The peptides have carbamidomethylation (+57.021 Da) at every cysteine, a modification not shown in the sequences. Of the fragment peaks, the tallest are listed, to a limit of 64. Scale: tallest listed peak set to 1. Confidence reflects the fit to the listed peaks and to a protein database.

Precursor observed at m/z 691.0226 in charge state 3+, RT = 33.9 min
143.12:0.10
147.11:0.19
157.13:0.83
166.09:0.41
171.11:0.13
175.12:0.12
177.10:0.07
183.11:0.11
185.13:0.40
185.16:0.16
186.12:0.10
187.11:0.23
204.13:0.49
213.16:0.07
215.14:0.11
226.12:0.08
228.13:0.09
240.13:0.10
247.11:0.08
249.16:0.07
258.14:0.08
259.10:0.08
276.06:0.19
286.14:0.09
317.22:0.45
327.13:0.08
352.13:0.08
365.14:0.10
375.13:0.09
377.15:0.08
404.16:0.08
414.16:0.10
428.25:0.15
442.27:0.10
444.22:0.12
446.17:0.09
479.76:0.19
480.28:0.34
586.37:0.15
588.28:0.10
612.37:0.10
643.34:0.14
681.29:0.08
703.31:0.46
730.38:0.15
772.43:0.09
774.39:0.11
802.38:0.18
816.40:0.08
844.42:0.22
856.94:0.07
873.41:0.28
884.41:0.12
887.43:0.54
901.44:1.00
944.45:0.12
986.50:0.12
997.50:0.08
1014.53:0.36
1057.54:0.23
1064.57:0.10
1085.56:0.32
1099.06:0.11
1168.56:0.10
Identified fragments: 147.11 is y(1) +K, 204.13 is y(2) +G, 317.22 is y(3) +L, 480.28 is y(4) +Y, 643.34 is y(5) +Y, 730.38 is y(6) +S, 844.42 is y(7) +N, 901.44 is y(8) +G, 1014.53 is y(9) +L, 1085.56 is y(10) +A, 185.13 is b(2) +AI, 442.27 is b(4) +KE, 612.37 is b(6) +GL, 887.43 is b(8) +CD, 444.22 is b(8)^2, 986.50 is b(9) +V, 1057.54 is b(10) +A, 186.12 is y(2)-H2O, 187.11 is y(2)-NH3, 884.41 is y(8)-NH3, 997.50 is y(9)-NH3, 157.13 is a(2), 143.12 is internal GL-CO, 171.11 is internal GL, 240.13 is internal KE-H2O, 258.14 is internal KE, 259.10 is internal GNS, 276.06 is internal CD, 286.14 is internal DVA, 327.13 is internal YY, 365.14 is internal NSY, 375.13 is internal CDV, 414.16 is internal SYY, 428.25 is internal IKEG, 446.17 is internal GLCD
Peptide call: AIKEGLCDVALGNSYYLGK (99%)
Modified residues: only the fixed ones; Calculated mass: 2070.0456 Da; Error: +0.2 ppm; Matched intensity: 68%; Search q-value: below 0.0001; From protein: Iron(III) ABC transporter, periplasmic iron-compound-binding protein (fbpA, B6EL20); Position in protein: 205-223; Organism: Aliivibrio salmonicida; Observed mass: 2070.046 Da; Residues whose order the peaks leave open: A1-I2, K3-E4, G5-L6, C7-D8

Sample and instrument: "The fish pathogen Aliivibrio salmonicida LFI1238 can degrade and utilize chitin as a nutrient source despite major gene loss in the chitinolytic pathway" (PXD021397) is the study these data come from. The material is from Aliivibrio salmonicida LFI1238. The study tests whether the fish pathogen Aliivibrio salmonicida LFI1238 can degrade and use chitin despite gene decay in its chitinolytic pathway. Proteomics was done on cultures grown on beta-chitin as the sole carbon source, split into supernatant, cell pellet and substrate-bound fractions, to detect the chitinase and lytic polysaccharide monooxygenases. Recorded for this sample: strain: LFI1238; medium: minimal medium with 1% beta-chitin as sole carbon source; time: mid-exponential phase. The sample was digested using trypsin. Which instrument and fragmentation? Q Exactive and HCD.